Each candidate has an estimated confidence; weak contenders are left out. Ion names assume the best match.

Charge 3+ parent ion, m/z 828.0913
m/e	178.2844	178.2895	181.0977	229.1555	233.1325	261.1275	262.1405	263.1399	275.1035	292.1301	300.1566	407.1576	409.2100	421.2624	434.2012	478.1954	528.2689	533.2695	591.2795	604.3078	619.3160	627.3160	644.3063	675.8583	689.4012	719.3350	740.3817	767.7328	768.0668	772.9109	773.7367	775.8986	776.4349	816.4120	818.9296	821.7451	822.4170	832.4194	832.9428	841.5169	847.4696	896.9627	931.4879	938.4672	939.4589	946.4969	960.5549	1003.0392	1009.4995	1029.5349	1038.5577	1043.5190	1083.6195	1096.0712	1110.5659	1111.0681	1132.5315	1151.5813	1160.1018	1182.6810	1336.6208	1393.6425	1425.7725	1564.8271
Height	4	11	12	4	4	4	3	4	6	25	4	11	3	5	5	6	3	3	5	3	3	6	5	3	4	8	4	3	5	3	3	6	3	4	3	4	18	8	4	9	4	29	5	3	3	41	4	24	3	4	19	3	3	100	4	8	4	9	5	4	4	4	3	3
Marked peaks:
mz,ion
262.1405,y2
275.1035,b2-NH3
292.1301,b2
300.1566,DAL internal
407.1576,b3
409.2100,y3
478.1954,b4
591.2795,b5
619.3160,y10 2+
627.3160,y5
675.8583,y11 2+
740.3817,y12 2+
772.9109,b13 2+
773.7367,y20 3+
775.8986,y13 2+
822.4170,parent-NH3 3+
896.9627,y15 2+
938.4672,y8
946.4969,y16 2+
1003.0392,y17 2+
1038.5577,y18 2+
1096.0712,y19 2+
1111.0681,b19 2+
1151.5813,y20-NH3 2+
1160.1018,y20 2+
Top candidate: YQDALVELAELRE[Methyl]PVDAFFDK
Probability correct: 55%
Other possibilities: YQDALVELAELR[Methyl]EPVDAFFDK, 30%
The fragments leave the site open.
Taxon: Escherichia coli

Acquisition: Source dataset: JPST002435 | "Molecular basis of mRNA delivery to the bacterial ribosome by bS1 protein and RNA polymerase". Organism of origin: Escherichia coli. The sample: fraction: peptide SEC fraction 8. The peptides come from proteins digested with trypsin. Spectra were recorded on Orbitrap Fusion Lumos using HCD fragmentation.